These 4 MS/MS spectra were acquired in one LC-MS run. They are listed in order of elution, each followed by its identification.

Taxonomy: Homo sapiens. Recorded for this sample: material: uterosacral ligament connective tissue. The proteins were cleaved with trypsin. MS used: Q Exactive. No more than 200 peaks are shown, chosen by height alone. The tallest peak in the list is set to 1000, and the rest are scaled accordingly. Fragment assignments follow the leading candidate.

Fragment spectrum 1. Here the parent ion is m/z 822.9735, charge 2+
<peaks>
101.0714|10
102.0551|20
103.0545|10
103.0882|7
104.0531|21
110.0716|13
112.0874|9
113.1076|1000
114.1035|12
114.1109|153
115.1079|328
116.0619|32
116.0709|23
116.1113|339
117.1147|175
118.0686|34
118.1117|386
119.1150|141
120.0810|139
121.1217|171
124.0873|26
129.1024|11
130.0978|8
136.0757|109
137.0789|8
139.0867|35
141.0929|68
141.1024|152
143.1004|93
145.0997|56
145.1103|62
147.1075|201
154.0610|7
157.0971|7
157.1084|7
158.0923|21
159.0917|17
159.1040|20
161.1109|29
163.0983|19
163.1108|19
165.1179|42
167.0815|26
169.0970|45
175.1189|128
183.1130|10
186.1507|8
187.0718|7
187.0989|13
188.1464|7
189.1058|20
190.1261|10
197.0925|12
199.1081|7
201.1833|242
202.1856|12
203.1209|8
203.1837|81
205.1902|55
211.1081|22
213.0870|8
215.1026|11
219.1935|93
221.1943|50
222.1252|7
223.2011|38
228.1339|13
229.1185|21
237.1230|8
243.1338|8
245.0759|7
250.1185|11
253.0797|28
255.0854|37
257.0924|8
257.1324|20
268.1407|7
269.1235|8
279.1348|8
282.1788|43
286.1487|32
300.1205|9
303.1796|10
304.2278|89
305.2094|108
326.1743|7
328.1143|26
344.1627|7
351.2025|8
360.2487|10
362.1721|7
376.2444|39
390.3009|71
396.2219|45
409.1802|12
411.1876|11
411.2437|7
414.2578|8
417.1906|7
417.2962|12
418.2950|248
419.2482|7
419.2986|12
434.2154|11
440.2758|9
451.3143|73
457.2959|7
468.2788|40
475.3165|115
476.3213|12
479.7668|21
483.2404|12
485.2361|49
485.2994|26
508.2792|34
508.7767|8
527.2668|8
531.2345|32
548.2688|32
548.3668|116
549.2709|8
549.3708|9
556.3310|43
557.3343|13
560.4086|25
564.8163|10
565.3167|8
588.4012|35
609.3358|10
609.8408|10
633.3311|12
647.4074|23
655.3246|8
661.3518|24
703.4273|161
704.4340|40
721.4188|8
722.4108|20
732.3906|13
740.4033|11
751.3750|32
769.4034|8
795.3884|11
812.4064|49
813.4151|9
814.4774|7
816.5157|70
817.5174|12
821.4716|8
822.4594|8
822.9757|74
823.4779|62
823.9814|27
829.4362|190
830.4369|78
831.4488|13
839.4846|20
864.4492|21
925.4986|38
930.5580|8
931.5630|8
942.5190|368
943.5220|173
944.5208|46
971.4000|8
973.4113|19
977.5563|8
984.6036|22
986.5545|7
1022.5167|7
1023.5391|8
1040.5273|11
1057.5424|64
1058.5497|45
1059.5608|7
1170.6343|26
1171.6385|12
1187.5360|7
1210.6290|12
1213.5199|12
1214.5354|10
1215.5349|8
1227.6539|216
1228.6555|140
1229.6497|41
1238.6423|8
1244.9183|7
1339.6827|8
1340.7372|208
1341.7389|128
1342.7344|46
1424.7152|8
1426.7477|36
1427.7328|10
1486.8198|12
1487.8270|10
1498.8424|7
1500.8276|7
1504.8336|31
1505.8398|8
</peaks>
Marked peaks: 175.1189 y1 +R, 303.1796 y2 +Q, 434.2154 y3 +M, 548.2688 y4 +N, 661.3518 y5 +L, 732.3906 y6 +A, 829.4362 y7 +P, 942.5190 y8 +L, 1057.5424 y9 +D, 1170.6343 y10 +L, 1227.6539 y11 +G, 418.2950 b1 +[iTRAQ8plex]-I, 475.3165 b2 +G, 588.4012 b3 +L, 703.4273 b4 +D, 816.5157 b5 +L, 984.6036 b7 +PA, 157.1084 y1-18, 158.0923 y1-17, 286.1487 y2-17, 417.1906 y3-17, 531.2345 y4-17, 812.4064 y7-17, 925.4986 y8-17, 1040.5273 y9-17, 1210.6290 y11-17, 390.3009 a1, 560.4086 a3, 814.4774 prec-17(2+), 822.9757 prec(2+), 282.1788 internal LPA, 396.2219 internal PALN, 527.2668 internal PALNM, 655.3246 internal PALNMQ, 101.0714 imm. Q, 104.0531 imm. M, 112.0874 imm. R-17, 113.1076 reporter, 114.1035 reporter, 114.1109 reporter, 115.1079 reporter, 116.1113 reporter, 117.1147 reporter, 118.1117 reporter, 119.1150 reporter, 121.1217 reporter, 419.2986 b1 isotope, 476.3213 b2 isotope, 549.2709 y4 isotope, 704.4340 b4 isotope, 813.4151 y7-17 isotope, 817.5174 b5 isotope, 823.4779 prec(2+) isotope, 823.9814 prec(2+) 2nd isotope, 830.4369 y7 isotope, 943.5220 y8 isotope, 944.5208 y8 2nd isotope, 1058.5497 y9 isotope, 1059.5608 y9 2nd isotope, 1171.6385 y10 isotope, 1228.6555 y11 isotope, 1229.6497 y11 2nd isotope
Best candidate: [iTRAQ8plex]-IGLDLPALNMQR (0.99)

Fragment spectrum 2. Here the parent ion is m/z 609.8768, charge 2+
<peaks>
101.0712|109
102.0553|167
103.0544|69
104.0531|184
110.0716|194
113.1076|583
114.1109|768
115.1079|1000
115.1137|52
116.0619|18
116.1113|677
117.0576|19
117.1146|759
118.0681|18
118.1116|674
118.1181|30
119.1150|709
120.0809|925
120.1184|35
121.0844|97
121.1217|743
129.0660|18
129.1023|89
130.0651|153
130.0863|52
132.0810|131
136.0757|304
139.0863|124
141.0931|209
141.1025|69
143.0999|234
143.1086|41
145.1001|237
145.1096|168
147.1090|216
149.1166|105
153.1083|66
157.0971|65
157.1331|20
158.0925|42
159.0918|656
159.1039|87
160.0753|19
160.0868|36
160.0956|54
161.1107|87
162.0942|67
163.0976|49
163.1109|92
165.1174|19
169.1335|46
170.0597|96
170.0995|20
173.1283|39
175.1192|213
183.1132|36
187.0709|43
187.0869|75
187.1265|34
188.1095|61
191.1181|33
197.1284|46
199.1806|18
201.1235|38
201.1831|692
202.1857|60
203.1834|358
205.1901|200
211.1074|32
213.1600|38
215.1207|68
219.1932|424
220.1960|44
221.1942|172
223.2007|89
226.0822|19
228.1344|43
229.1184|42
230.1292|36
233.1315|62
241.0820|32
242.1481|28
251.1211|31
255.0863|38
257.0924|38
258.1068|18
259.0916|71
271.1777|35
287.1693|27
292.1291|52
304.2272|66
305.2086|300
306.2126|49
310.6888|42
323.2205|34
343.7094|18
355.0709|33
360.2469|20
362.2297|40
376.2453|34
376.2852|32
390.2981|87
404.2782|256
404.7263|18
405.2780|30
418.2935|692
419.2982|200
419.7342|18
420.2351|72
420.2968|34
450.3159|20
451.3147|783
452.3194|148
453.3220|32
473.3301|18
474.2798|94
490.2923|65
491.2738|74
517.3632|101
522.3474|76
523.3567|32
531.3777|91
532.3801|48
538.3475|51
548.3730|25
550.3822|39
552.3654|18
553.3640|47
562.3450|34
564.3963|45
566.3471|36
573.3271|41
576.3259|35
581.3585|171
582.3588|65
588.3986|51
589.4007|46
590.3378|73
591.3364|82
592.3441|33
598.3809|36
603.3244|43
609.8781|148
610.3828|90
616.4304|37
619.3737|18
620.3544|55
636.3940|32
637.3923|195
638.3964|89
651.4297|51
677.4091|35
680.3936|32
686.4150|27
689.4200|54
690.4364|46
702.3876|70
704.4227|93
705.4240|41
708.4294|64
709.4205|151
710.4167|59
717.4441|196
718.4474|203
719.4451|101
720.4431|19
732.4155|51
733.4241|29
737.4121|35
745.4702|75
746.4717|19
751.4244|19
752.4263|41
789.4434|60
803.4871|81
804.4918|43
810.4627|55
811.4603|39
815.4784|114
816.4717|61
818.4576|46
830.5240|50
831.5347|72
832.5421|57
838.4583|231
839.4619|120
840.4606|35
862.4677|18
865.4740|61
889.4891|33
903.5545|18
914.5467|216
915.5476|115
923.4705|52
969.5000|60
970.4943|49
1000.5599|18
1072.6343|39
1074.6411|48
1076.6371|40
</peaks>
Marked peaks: 175.1192 y1 +R, 474.2798 y3 +WL, 603.3244 y4 +E, 702.3876 y5 +V, 815.4784 y6 +L, 404.2782 b1 +[iTRAQ8plex]-V, 517.3632 b2 +L, 616.4304 b3 +V, 745.4702 b4 +E, 158.0925 y1-17, 271.1777 y2-17, 376.2852 a1, 609.8781 prec(2+), 102.0553 imm. E, 159.0918 imm. W, 305.2086 whole tag, 113.1076 reporter, 114.1109 reporter, 115.1079 reporter, 115.1137 reporter, 116.1113 reporter, 117.1146 reporter, 118.1116 reporter, 118.1181 reporter, 119.1150 reporter, 120.1184 reporter, 121.1217 reporter, 306.2126 whole tag isotope, 405.2780 b1 isotope, 610.3828 prec(2+) isotope, 746.4717 b4 isotope
Best candidate: [iTRAQ8plex]-VLVEWLR (0.90)
Probably mixed in: [iTRAQ8plex]-LYQEMFAWK[iTRAQ8plex] (3+, m/z 608.67): 451.3147 y1, 581.3585 b2, 637.3923 y2, 708.4294 y3, 709.4205 b3, 838.4583 b4, 969.5000 b5

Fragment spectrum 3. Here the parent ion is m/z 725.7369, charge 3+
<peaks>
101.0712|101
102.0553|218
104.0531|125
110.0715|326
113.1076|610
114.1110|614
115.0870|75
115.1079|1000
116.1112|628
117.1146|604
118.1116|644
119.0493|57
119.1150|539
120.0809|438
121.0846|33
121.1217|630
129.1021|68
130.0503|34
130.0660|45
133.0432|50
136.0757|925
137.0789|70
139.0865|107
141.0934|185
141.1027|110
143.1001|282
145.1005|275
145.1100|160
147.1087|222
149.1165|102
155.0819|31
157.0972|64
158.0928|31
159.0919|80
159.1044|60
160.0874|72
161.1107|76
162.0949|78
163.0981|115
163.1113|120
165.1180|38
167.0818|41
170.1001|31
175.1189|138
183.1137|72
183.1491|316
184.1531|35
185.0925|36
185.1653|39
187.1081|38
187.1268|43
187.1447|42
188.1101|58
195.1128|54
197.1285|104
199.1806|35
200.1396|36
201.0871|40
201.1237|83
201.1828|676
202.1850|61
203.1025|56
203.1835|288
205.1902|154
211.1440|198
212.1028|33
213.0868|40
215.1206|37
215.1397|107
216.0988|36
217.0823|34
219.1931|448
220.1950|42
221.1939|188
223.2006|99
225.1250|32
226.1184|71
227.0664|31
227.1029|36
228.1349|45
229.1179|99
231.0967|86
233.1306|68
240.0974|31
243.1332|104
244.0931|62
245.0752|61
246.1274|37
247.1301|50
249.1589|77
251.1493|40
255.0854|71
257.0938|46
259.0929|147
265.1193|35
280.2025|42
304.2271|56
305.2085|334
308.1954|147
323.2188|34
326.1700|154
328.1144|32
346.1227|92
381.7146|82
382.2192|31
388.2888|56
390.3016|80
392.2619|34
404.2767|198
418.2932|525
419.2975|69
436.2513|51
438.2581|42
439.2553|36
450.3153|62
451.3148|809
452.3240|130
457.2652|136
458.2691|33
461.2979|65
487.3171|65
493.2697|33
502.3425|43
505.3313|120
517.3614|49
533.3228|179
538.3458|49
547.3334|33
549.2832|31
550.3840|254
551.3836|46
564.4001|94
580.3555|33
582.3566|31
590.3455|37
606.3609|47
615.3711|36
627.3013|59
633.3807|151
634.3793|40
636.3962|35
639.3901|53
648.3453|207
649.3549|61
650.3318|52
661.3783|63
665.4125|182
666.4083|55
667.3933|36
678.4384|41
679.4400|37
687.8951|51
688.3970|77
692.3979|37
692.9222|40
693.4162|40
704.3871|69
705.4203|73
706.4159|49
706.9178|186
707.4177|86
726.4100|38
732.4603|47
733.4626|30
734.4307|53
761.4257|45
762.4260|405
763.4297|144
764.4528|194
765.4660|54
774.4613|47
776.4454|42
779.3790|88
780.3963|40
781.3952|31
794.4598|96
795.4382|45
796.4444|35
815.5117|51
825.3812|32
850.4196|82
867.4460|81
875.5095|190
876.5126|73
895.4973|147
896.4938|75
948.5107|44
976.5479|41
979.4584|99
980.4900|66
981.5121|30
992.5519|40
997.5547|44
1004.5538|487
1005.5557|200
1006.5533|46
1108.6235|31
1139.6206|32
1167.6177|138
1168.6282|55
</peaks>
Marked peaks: 451.3148 y1 +K[iTRAQ8plex], 550.3840 y2 +V, 665.4125 y3 +D, 794.4598 y4 +E, 895.4973 y5 +T, 418.2932 b1 +[iTRAQ8plex]-L, 505.3313 b2 +S, 633.3807 b3 +Q, 762.4260 b4 +E, 875.5095 b5 +L, 1004.5538 b6 +E, 1167.6177 b7 +Y, 776.4454 y4-18, 439.2553 y5-18(2+), 487.3171 b2-18, 615.3711 b3-18, 390.3016 a1, 734.4307 a4, 1139.6206 a7, 328.1144 internal TED-18, 346.1227 internal TED, 101.0712 imm. Q, 102.0553 imm. E, 136.0757 imm. Y, 305.2085 whole tag, 113.1076 reporter, 114.1110 reporter, 115.1079 reporter, 116.1112 reporter, 117.1146 reporter, 118.1116 reporter, 119.1150 reporter, 121.1217 reporter, 137.0789 imm. Y isotope, 419.2975 b1 isotope, 551.3836 y2 isotope, 634.3793 b3 isotope, 763.4297 b4 isotope, 876.5126 b5 isotope, 896.4938 y5 isotope, 1005.5557 b6 isotope, 1006.5533 b6 2nd isotope, 1168.6282 b7 isotope
Best candidate: [iTRAQ8plex]-LSQELEYLTEDVK[iTRAQ8plex] (0.99)

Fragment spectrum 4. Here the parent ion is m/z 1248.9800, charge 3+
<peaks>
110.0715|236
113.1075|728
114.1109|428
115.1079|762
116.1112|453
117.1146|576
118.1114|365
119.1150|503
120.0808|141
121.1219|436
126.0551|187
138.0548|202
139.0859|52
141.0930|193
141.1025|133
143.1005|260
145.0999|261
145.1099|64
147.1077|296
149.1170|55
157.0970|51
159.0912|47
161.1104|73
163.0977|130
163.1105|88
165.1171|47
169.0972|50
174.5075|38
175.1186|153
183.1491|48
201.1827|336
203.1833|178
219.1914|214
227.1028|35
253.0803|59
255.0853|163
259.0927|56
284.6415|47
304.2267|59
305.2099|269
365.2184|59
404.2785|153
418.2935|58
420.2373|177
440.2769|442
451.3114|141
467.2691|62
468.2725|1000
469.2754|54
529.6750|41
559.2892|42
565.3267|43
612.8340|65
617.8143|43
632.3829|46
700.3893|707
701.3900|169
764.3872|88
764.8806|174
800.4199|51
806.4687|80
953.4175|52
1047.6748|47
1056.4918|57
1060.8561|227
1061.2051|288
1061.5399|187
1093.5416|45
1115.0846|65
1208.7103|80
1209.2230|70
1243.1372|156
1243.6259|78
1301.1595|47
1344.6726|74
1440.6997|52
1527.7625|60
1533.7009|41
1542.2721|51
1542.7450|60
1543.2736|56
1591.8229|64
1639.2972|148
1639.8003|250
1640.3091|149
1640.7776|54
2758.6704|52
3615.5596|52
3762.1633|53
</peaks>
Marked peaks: 175.1186 y1 +R, 700.3893 y6, 612.8340 y11(2+), 1527.7625 y14 +SSE, 764.3872 y14(2+), 1243.1372 y23(2+), 1542.2721 y29(2+), 1639.2972 y31(2+) +PP, 468.2725 b1 +[iTRAQ8plex]-Y, 565.3267 b2 +P, 1543.2736 b27-17(2+), 440.2769 a1, 365.2184 internal PPAV, 110.0715 imm. H, 305.2099 whole tag, 113.1075 reporter, 114.1109 reporter, 115.1079 reporter, 116.1112 reporter, 117.1146 reporter, 118.1114 reporter, 119.1150 reporter, 121.1219 reporter, 469.2754 b1 isotope, 701.3900 y6 isotope, 1639.8003 y31(2+) isotope, 1640.3091 y31(2+) 2nd isotope
Best candidate: [iTRAQ8plex]-YPPPAVESDAADIVFLIDSSEGVRPDGFAHIR (0.90)